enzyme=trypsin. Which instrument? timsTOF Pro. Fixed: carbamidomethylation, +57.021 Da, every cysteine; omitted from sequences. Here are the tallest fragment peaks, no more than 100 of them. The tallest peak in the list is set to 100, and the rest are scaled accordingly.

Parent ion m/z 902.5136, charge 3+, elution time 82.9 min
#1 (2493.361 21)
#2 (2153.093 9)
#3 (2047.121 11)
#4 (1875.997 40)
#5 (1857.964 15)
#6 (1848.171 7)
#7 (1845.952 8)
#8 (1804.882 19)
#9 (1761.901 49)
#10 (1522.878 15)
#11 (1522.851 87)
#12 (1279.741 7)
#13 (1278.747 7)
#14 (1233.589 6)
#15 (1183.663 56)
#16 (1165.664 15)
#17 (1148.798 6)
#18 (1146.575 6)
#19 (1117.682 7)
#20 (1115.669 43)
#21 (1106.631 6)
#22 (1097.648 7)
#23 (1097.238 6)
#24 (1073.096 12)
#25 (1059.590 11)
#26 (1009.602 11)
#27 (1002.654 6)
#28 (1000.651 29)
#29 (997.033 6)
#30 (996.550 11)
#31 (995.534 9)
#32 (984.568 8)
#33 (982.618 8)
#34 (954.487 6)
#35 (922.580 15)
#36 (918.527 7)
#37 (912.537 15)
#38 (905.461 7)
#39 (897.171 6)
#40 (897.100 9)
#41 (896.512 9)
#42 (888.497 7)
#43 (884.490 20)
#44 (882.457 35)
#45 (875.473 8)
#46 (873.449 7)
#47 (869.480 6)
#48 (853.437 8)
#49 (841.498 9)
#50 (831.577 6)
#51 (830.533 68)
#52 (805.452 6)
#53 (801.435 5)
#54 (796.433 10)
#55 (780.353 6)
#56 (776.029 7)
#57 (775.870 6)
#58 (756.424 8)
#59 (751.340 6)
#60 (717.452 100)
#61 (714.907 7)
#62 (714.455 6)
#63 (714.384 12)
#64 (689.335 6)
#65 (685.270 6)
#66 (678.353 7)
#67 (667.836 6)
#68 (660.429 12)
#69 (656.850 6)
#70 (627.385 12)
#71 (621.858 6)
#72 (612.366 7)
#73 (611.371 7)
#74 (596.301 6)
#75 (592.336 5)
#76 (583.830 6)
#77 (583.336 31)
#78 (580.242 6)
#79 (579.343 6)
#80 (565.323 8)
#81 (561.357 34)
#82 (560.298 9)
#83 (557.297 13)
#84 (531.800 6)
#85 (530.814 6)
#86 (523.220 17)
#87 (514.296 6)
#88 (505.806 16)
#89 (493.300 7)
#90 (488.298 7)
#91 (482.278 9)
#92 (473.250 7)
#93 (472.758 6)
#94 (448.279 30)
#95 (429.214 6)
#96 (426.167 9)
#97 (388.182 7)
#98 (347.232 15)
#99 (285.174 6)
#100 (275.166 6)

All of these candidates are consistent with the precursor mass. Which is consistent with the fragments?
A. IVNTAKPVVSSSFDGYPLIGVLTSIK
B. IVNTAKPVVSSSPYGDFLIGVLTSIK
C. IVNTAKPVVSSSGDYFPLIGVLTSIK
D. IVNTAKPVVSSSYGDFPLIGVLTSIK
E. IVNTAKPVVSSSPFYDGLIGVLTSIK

Option E, IVNTAKPVVSSSPFYDGLIGVLTSIK. Matches among the b and y ions: 16 for A, 16 for B, 17 for C, 16 for D and 21 for E.

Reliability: high, 99%
Annotated peaks:
y3: 347.23
FYD internal: 426.17
y4: 448.28
PFYD internal: 523.22
PVVSSS internal: 557.30
y5: 561.36
PFYDG internal: 580.24
b12-H2O²⁺: 583.34
b12-NH3²⁺: 583.83
b12²⁺: 592.34
b6: 627.39
y6: 660.43
b14²⁺: 714.38
y7: 717.45
y15-H2O²⁺: 796.43
y15²⁺: 805.45
y8: 830.53
b16²⁺: 853.44
b17-NH3²⁺: 873.45
precursor-H2O³⁺: 896.51
b9: 922.58
y10-H2O: 982.62
y10: 1000.65
b10: 1009.60
b21²⁺: 1073.10
y11-H2O: 1097.65
y11: 1115.67
b12-H2O: 1165.66
b12: 1183.66
y12: 1278.75
y12 13C: 1279.74
y14: 1522.85
b18-H2O: 1857.96
b18: 1876.00
y24: 2493.36